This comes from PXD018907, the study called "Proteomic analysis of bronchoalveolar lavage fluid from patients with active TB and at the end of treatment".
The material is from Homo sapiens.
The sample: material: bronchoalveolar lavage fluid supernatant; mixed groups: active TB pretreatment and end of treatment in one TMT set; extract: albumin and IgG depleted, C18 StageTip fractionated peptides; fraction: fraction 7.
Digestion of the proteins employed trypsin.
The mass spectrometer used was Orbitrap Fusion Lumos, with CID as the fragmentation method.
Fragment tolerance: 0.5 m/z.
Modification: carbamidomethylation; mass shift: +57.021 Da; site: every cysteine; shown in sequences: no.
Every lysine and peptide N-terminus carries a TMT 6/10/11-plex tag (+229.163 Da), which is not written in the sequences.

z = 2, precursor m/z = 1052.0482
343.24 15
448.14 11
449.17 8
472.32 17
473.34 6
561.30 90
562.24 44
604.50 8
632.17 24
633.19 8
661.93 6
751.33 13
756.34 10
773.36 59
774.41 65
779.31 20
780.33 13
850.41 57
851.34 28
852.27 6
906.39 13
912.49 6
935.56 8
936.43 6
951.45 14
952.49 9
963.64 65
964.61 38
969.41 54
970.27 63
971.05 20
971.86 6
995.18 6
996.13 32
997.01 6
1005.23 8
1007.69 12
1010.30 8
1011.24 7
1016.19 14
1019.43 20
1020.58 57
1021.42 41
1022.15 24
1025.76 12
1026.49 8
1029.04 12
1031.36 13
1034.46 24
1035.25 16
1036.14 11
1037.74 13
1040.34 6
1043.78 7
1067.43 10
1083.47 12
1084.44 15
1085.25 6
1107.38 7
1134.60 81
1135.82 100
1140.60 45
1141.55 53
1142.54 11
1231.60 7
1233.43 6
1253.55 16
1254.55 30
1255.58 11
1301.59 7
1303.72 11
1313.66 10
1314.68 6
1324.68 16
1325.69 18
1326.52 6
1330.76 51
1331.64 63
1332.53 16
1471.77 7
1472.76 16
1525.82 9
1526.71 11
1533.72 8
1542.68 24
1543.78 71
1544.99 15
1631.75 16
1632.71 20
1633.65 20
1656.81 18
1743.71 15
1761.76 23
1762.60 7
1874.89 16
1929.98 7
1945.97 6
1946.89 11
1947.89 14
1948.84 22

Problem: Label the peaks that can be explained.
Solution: y3 +SWR (448.14), y4 +I (561.30), y6 +PD (773.36), y8 +PV (969.41), y9 +N (1083.47), y10 +G (1140.60), y11 +L (1253.55), y12 +A (1324.68), y13 +F (1471.77), y14 +C (1631.75), b1 +L (343.24), b2 +E (472.32), b3 +C (632.17), b4 +F (779.31), b5 +A (850.41), b6 +L (963.64), b7 +G (1020.58), b8 +N (1134.60), b9 +P (1231.60), b10 +V (1330.76), b12 +PD (1542.68), y6-NH3 (756.34), y8-H2O (951.45), y15-NH3 (1743.71), b10-NH3 (1313.66), b12-NH3 (1525.82), a3 (604.50), a4 (751.33), a6 (935.56), b2 M+1 (473.34), y4 M+1 (562.24), b3 M+1 (633.19), b4 M+1 (780.33), b5 M+1 (851.34), y8-H2O M+1 (952.49), b6 M+1 (964.61), b7 M+1 (1021.42), b10-NH3 M+1 (1314.68), y14 M+1 (1632.71)

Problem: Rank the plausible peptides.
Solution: LECFALGNPVPDISWR, near certain, 99%

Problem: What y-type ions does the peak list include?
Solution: y3, y4, y6, y8, y9, y10, y11, y12, y13 and y14.

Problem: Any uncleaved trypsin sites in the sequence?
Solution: Missed sites: 0.